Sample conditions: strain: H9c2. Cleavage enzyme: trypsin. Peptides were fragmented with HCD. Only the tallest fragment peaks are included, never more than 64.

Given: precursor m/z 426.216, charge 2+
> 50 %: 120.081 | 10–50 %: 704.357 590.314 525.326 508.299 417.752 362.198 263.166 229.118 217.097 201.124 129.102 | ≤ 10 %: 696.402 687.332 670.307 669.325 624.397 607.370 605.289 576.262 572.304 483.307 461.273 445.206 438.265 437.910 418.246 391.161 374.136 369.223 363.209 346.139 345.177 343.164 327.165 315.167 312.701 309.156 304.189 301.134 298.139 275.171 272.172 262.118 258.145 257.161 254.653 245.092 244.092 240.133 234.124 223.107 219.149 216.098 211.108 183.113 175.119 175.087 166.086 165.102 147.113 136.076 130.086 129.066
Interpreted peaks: [(147.113, "y1 +K"), (275.171, "y2 +Q"), (461.273, "y4 +VS"), (590.314, "y5 +E"), (704.357, "y6 +N"), (262.118, "b2 +FN"), (391.161, "b3 +E"), (129.102, "y1-H2O"), (130.086, "y1-NH3"), (257.161, "y2-H2O"), (258.145, "y2-NH3"), (345.177, "y3-NH3"), (572.304, "y5-H2O"), (687.332, "y6-NH3"), (245.092, "b2-NH3"), (374.136, "b3-NH3"), (234.124, "a2"), (201.124, "int(EV-CO)"), (211.108, "int(EV-H2O)"), (216.098, "int(SQ)"), (229.118, "int(EV)"), (244.092, "int(NE)"), (315.167, "int(VSQ)"), (343.164, "int(NEV)"), (120.081, "F immonium")]
Leading candidate: FNEVSQK - 0.99
PTMs: none; Molecular formula: C37H58N10O13; Monoisotopic mass: 850.4185 Da; Matched intensity: 62%; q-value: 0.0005; Residues the ladder does not order: V4-S5